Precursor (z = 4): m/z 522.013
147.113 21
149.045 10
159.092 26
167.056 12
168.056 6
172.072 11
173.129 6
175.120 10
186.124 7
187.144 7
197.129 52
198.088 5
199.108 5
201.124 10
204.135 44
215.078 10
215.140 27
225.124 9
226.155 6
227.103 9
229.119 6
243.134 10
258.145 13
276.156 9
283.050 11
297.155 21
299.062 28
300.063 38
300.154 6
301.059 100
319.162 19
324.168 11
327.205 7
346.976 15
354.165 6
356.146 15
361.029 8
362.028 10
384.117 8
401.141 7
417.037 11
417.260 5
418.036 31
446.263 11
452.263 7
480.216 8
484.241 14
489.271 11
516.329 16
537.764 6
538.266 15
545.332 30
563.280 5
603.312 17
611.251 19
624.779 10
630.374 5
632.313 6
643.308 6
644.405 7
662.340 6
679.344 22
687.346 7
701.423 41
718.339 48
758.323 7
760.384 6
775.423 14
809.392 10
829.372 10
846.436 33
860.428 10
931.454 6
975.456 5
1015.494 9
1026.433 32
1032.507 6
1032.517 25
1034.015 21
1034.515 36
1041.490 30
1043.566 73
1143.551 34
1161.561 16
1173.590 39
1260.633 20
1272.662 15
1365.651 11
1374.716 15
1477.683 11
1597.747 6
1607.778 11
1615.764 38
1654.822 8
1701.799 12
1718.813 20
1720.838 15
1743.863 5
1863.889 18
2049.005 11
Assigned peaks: y1 (147.113) | W immonium (159.092) | y2-H2O (186.124) | y2 (204.135) | y3 (319.162) | b4-H2O (324.168) | internal PEE (356.146) | b5-H2O (452.263) | internal KPEE (484.241) | y5 (489.271) | y6 (603.312) | b7-NH3 (679.344) | y7 (718.339) | y8 (846.436) | y9-NH3 (1015.494) | y9 (1032.507) | y10-H2O (1143.551) | y10 (1161.561) | y11 (1260.633) | y14-H2O (1597.747) | y14 (1615.764) | y15 (1743.863) | b17-H2O (1863.889)
Suggested sequence: QGGVKPEEVEWKDNGLDGK
Match confidence: 0.99
Modifications: none; Elemental formula: C90H141N25O32; Theoretical neutral mass: 2084.0174 Da; Intensity explained: 27%; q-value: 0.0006; Precursor neutral mass: 2084.023 Da; Residues the ladder does not order: Q1-V4, P6-E8, G15-L16

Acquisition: The sample originates from Enterobacter cloacae. Proteolysis was carried out with trypsin. Run on Q Exactive Plus. The software merged each recognised isotope cluster into one peak at charge 1.